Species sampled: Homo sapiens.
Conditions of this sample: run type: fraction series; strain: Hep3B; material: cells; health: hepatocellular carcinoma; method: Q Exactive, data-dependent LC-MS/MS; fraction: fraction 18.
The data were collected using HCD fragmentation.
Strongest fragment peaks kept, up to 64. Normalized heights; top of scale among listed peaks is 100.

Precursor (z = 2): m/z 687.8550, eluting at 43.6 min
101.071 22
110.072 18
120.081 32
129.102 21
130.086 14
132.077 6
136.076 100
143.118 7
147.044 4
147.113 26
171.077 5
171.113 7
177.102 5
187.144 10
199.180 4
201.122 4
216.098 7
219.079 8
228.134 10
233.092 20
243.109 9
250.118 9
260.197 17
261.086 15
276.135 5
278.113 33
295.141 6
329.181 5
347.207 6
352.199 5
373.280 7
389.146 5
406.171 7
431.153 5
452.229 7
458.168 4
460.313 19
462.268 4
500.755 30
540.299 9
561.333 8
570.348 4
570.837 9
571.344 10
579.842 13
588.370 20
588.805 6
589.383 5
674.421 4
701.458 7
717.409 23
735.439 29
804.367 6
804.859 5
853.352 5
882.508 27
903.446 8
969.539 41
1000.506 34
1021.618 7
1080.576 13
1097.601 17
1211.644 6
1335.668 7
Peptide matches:
1. YNQSFFQSLLK	99%
Modified residues: none
Theoretical neutral mass: 1373.6980 Da
Intensity explained: 62%
Bond coverage: 10 of 10
Source protein: [F-actin]-monooxygenase MICAL1 (MICAL1, Q8TDZ2)
Neutral mass: 1373.695 Da
Assignments: imm Y = 136.076 | y8 = 969.539 | b2 = 278.113 | imm F = 120.081 | y6 = 735.439 | y7 = 882.508 | y1 = 147.113 | imm Q = 101.071 | y1-H2O = 129.102 | y5 = 588.370 | y4 = 460.313 | y9 = 1097.601 | y2 = 260.197 | b2-NH3 = 261.086 | y1-NH3 = 130.086 | y9-NH3 = 1080.576 | y5-NH3 = 571.344 | y9-H2O++ = 540.299 | NQ internal = 243.109 | a2 = 250.118 | y3 = 373.280 | QS internal = 216.098 | b3 = 406.171 | y10 = 1211.644 | b3-NH3 = 389.146 | FQ internal = 276.135 | QSL internal = 329.181 | SL internal = 201.122